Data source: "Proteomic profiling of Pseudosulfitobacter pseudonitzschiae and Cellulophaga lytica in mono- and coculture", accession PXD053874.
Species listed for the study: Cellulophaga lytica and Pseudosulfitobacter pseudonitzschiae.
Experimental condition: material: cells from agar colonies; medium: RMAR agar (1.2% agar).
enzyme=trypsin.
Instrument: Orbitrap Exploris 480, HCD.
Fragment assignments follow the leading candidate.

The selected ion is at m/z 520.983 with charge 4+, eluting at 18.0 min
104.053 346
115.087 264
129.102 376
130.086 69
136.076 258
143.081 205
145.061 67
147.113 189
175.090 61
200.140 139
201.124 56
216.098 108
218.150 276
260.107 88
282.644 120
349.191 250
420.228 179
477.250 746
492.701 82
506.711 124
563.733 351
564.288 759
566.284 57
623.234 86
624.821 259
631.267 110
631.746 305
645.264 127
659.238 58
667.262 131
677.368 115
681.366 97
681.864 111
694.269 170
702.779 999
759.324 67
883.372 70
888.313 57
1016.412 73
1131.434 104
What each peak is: [(147.113, "y1+"), (218.150, "y2+"), (349.191, "y3+"), (420.228, "y4+"), (477.250, "y5+"), (282.644, "y6++"), (677.368, "y7+"), (143.081, "b2+"), (883.372, "b8+"), (506.711, "b9++"), (563.733, "b10++"), (645.264, "b11++"), (702.779, "b12++"), (759.324, "b13++"), (129.102, "y1-H2O+"), (130.086, "y1-NH3+"), (200.140, "y2-H2O+"), (201.124, "y2-NH3+"), (694.269, "b12-NH3++"), (115.087, "a2+"), (145.061, "int. SG"), (216.098, "int. SGA"), (260.107, "int. GAM"), (104.053, "imm(M)"), (136.076, "imm(Y)")]
Suggested sequence: AAMDKDNHENYDLSGAMAK (0.99)
Modified residues: none | Matched intensity: 71% | Cleavages seen: 12 of 18 | Source protein: Cyclohex-1-ene-1-carbonyl-CoA dehydrogenase (Celly_2036, F0RDU7) | Protein's organism: Cellulophaga lytica | Order taken from the database: M3-H8